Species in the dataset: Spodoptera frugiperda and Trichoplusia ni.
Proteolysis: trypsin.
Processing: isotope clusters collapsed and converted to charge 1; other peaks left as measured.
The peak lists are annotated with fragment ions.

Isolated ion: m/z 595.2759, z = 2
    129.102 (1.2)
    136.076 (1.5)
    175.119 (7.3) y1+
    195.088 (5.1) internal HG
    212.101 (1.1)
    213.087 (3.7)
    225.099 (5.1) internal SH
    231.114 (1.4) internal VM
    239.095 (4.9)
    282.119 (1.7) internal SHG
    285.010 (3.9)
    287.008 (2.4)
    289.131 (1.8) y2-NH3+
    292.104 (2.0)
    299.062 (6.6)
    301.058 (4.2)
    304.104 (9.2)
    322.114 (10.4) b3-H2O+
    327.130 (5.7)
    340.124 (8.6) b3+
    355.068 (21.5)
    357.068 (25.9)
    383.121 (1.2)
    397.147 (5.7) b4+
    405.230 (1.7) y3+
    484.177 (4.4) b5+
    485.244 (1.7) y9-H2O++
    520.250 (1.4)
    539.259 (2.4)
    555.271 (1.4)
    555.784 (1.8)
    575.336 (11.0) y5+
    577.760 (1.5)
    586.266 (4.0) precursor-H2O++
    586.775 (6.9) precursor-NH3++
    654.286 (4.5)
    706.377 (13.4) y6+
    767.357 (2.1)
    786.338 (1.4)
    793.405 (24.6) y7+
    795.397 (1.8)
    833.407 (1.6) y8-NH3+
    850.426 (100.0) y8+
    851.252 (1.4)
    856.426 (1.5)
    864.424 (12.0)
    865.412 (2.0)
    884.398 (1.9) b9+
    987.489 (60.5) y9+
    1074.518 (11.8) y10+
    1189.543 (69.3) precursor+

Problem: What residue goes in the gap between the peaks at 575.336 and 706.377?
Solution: The observed gap, 131.041, agrees with the residue mass of methionine (M), 131.040.

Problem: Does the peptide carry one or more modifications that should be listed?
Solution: No, nothing to report.

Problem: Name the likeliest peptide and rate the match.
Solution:
- DSHGSMGLVMR: 99%

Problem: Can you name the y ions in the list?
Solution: y1, y3, y5, y6, y7, y8, y9 and y10.

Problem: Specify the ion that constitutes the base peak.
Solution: m/z 850.426 is assigned as y8+, that is, the last 8 residues (GSMGLVMR), charge 1+.

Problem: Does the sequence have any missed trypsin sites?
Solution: None.